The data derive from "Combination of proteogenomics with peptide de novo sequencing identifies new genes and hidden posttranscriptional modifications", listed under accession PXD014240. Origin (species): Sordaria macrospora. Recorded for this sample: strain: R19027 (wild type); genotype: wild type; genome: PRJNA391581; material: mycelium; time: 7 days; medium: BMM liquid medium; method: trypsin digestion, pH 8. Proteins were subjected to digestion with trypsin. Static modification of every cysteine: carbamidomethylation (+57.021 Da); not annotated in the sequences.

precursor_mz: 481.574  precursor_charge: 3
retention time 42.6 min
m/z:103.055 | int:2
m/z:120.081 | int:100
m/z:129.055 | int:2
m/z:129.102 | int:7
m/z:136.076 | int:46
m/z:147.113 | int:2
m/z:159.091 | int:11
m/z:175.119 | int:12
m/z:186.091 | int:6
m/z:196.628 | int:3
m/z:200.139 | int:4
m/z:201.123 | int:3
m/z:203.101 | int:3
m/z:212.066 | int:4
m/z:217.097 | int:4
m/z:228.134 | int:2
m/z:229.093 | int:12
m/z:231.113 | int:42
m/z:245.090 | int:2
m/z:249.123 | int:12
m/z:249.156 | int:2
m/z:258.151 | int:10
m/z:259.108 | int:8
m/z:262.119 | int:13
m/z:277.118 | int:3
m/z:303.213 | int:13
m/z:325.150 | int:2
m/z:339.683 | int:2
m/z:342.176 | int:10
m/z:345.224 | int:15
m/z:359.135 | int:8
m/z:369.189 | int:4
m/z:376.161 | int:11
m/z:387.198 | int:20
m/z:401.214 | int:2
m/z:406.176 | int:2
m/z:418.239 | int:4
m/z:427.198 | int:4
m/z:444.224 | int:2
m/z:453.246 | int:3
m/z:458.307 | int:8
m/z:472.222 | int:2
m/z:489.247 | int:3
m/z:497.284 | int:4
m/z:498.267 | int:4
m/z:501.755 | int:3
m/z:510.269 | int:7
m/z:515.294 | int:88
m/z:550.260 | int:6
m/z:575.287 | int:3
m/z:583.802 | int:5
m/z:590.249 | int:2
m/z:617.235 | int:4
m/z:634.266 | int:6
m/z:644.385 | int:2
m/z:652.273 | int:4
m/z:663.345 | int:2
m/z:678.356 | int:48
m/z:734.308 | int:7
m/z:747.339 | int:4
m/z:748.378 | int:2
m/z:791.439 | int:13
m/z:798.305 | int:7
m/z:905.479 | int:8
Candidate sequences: {"EFFNNLYPDRK": "very high"}
Theoretical neutral mass: 1441.6990 Da | Share of listed intensity explained: 72% | Backbone bonds with an ion: 9 of 10 | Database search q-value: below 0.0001 | Protein match: Queuine tRNA-ribosyltransferase catalytic subunit 1 (SMACR_07372, A0A8S8ZNP6) | Protein's organism: Sordaria macrospora | Neutral mass: 1441.700 Da | Order not fixed by the main ion series: E1-F2
Fragment annotation: 120.081 is Imm-F, 129.102 is y1-H2O, 136.076 is Imm-Y, 147.113 is y1, 200.139 is internal-NL-CO, 228.134 is internal-NL, 229.093 is internal-NN, 249.123 is a2, 258.151 is y4++, 259.108 is b2-H2O, 262.119 is internal-FN, 277.118 is b2, 303.213 is y2, 339.683 is y5++, 342.176 is internal-NNL, 369.189 is internal-PDR, 376.161 is internal-FNN, 401.214 is y3-NH3, 406.176 is b3-H2O, 418.239 is y3, 453.246 is y7++, 489.247 is internal-FNNL, 497.284 is y4-H2O, 498.267 is y4-NH3, 501.755 is y8-NH3++, 510.269 is y8++, 515.294 is y4, 575.287 is y9-NH3++, 583.802 is y9++, 634.266 is b5-H2O, 652.273 is b5, 678.356 is y5, 747.339 is b6-H2O, 791.439 is y6, 905.479 is y7